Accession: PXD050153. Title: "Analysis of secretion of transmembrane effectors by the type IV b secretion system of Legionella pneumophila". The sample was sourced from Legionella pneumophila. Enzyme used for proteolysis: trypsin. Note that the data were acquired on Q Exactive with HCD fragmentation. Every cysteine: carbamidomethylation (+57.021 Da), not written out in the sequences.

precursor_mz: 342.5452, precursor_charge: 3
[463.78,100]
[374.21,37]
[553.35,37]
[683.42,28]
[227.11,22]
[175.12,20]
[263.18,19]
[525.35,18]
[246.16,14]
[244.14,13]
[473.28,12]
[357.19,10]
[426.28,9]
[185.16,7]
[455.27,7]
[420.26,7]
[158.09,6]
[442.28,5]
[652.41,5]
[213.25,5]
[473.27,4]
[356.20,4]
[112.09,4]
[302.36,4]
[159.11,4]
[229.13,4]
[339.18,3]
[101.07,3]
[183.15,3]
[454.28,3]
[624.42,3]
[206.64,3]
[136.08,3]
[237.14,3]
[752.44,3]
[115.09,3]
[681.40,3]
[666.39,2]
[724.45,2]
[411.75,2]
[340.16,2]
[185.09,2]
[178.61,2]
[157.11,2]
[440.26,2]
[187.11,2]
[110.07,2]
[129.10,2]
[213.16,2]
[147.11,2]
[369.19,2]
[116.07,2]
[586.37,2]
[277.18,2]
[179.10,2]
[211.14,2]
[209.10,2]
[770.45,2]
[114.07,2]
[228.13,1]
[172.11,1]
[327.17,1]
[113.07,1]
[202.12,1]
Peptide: VSRPIVQAR
How sure: firm
Close rivals: none
PTMs: none
Chemical formula: C44H80N16O12
Mass error: -0.4 ppm
Matched intensity: 76%
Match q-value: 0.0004
Observed mass: 1024.614 Da
Order taken from the database: none
Ion assignments:
m/z 101.07: Q immonium
m/z 112.09: R-NH3 immonium
m/z 157.11: y1-H2O
m/z 158.09: y1-NH3
m/z 159.11: a2
m/z 172.11: b3++
m/z 175.12: y1
m/z 179.10: y3-NH3++
m/z 183.15: int. PI-CO
m/z 185.16: int. IV-CO
m/z 187.11: b2
m/z 211.14: int. PI
m/z 213.16: int. IV
m/z 228.13: int. VQ
m/z 229.13: y2-NH3
m/z 244.14: int. SR
m/z 246.16: y2
m/z 277.18: b5++
m/z 356.20: y3-H2O
m/z 357.19: y3-NH3
m/z 374.21: y3
m/z 411.75: y7-NH3++
m/z 420.26: y7++
m/z 440.26: b4
m/z 454.28: int. SRPI
m/z 455.27: y8-NH3++
m/z 463.78: y8++
m/z 473.28: y4
m/z 525.35: a5
m/z 553.35: b5
m/z 586.37: y5
m/z 624.42: a6
m/z 652.41: b6
m/z 666.39: y6-NH3
m/z 683.42: y6